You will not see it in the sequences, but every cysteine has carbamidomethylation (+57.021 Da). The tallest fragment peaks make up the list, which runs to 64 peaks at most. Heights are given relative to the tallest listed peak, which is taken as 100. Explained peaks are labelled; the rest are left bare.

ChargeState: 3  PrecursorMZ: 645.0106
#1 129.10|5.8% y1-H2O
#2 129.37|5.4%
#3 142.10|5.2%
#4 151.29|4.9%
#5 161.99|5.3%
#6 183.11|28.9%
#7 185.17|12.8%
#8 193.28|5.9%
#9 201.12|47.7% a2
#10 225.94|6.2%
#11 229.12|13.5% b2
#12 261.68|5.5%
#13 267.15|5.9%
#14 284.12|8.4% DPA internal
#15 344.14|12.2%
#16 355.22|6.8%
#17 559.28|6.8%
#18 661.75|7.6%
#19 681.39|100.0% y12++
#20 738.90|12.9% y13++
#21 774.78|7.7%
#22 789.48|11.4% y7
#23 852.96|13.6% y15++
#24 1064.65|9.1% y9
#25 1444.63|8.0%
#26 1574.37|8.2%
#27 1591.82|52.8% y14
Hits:
1. EVLDDPAEFKLESLSLK 90%
Chemical formula: C87H141N19O30
Monoisotopic mass: 1932.0092 Da
Matched intensity: 66%
Protein: Leucine-rich repeat neuronal protein 3-like (LOC113499915, A0A7E5W6P3)
Species: Trichoplusia ni

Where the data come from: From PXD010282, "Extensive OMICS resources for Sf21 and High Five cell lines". The study's record names Spodoptera frugiperda and Trichoplusia ni. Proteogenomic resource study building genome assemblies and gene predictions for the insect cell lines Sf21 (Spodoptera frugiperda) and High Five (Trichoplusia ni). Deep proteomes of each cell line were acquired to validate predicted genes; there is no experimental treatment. Sample conditions: strain: High Five; material: cells; extract: tryptic peptides, high pH reversed-phase prefractionated; method: MaxQuant Andromeda peak list, HCD FTMS. Enzyme used for proteolysis: trypsin. The peak lists were processed by MaxQuant, which moves fragments of known charge to their 1+ m/z.